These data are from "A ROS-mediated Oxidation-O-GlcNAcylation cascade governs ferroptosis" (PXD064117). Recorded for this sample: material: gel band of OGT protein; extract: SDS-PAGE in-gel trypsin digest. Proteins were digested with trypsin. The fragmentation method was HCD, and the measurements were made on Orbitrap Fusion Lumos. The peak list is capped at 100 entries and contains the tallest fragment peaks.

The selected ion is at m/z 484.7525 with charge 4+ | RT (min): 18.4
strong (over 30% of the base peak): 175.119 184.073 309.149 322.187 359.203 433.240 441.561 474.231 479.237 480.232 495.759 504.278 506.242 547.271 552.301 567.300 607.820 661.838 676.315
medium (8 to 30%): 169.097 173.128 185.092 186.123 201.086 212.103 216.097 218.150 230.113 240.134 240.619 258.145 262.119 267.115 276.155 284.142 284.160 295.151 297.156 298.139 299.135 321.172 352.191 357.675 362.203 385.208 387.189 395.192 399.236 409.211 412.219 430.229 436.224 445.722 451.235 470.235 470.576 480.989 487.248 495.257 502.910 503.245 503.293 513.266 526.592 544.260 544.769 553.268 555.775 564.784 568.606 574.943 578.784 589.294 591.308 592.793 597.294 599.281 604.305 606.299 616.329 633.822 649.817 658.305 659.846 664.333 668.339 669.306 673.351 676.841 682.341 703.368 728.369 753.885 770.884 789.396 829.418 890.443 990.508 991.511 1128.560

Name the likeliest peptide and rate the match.
QTSLTSSQLAEEKKEEK (very strong, 99%)

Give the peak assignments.
212.103 (b2-H2O), 230.113 (b2), 258.145 (y2-H2O), 276.155 (y2), 299.135 (b3-H2O), 387.189 (y3-H2O), 412.219 (b4-H2O), 430.229 (b4), 451.235 (y7-H2O^2), 487.248 (y8-NH3^2), 495.759 (y8^2), 513.266 (b5-H2O), 552.301 (y9^2), 597.294 (b16^3), 607.820 (y10-NH3^2), 616.329 (y10^2), 659.846 (y11^2), 703.368 (y12^2), 753.885 (y13^2), 990.508 (y8), 991.511 (y8 isotope), 1128.560 (b11-H2O)
Probably co-isolated: HRADHPPAEVTSHAASGAK/4 at m/z 485.49, with 218.150 (y2), 362.203 (y4), 433.240 (y5), 480.232 (b4), 504.278 (y6), 728.369 (y8), 829.418 (y9)